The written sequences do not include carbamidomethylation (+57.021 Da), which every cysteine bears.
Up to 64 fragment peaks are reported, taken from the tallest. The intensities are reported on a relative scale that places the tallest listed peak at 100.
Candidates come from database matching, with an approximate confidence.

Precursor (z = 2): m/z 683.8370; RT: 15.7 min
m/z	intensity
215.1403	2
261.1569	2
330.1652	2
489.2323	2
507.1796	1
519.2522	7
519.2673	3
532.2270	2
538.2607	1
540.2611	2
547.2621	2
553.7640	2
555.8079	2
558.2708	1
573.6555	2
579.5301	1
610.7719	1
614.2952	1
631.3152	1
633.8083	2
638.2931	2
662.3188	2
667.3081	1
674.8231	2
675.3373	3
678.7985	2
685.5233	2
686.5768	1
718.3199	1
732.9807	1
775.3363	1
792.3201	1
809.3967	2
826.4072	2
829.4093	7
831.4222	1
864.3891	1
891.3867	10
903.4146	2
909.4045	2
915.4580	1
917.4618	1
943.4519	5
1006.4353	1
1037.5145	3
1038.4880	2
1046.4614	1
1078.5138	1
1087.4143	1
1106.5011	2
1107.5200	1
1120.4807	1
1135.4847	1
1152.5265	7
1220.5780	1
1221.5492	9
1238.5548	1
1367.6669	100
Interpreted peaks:
1152.5265  y(9)
519.2522  y(8)(2+)
829.4093  b(7)
943.4519  b(8)
1037.5145  y(8)
261.1569  y(2)
1106.5011  b(9)
215.1403  b(2)
553.7640  b(9)(2+)
330.1652  b(3)
540.2611  b(5)-H2O
809.3967  y(6)
674.8231  precursor-H2O(2+)
1135.4847  y(9)-NH3
1220.5780  b(10)
915.4580  a(8)
1078.5138  a(9)
610.7719  b(10)(2+)
538.2607  y(4)
558.2708  b(5)
Potential peptides:
* TIDVERDNYNK 0.99
Chemical formula: C57H91N17O22
Mass error: +5.1 ppm
Bonds covered: 7 of 10
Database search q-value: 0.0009
Neutral mass: 1365.659 Da
Specificity: one end was not made by the enzyme

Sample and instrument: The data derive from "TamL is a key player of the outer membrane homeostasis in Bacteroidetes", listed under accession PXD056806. Derived from Flavobacterium johnsoniae. The sample: medium: CYE medium. The peptides result from digestion with trypsin. Tandem mass spectra were obtained on timsTOF Pro.